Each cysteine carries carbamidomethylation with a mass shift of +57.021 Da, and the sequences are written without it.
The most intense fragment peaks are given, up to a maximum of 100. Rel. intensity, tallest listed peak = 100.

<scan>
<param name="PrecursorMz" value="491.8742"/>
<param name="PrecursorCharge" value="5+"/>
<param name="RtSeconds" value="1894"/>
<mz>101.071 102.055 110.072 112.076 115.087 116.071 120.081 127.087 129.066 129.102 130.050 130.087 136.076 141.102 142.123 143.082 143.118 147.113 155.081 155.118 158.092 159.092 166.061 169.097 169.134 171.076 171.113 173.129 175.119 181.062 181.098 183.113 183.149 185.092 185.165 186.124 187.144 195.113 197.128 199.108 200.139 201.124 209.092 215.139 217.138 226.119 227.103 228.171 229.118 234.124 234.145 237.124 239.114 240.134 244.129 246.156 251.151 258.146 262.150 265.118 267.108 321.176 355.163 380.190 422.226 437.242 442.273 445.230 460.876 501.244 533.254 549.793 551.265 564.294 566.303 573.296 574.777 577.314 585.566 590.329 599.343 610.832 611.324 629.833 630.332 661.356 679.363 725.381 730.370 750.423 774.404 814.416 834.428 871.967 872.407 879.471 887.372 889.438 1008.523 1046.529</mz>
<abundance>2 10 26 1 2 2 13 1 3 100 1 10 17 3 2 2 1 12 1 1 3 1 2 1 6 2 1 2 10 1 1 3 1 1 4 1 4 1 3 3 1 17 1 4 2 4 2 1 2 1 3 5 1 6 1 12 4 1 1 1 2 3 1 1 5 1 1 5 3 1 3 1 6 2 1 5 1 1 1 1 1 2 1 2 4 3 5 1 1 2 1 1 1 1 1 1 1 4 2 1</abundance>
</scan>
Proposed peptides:
1) VKDIEKENKILHESIKETSSK (prob. 99%)
PTMs: none | Calculated mass: 2454.3330 Da | Error: +0.7 ppm | Share of listed intensity explained: 49% | Bond coverage: 13 of 20 | From protein: Girdin (CCDC88A, Q3V6T2) | Species: Homo sapiens | Observed mass: 2454.335 Da
Assigned peaks:
* 102.055 = immonium E
* 110.072 = immonium H
* 129.102 = y1-H2O
* 130.087 = y1-NH3
* 147.113 = y1
* 228.171 = b2
* 234.145 = y2
* 321.176 = y3
* 380.190 = internal LHE
* 422.226 = y4
* 533.254 = y5-H2O
* 551.265 = y5
* 564.294 = y10-H2O++
* 573.296 = y10++
* 599.343 = b10++
* 629.833 = y11++
* 661.356 = y6-H2O
* 679.363 = y6
* 750.423 = y13++
* 871.967 = y15++
* 879.471 = y8
* 1008.523 = y9

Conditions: The material is from Homo sapiens. The sample: material: peripheral blood mononuclear cells; treatment: untreated control; extract: cytoplasmic proteins; method: LC-MS/MS, Q Exactive. The digestion used trypsin. For these spectra the fragmentation method was HCD.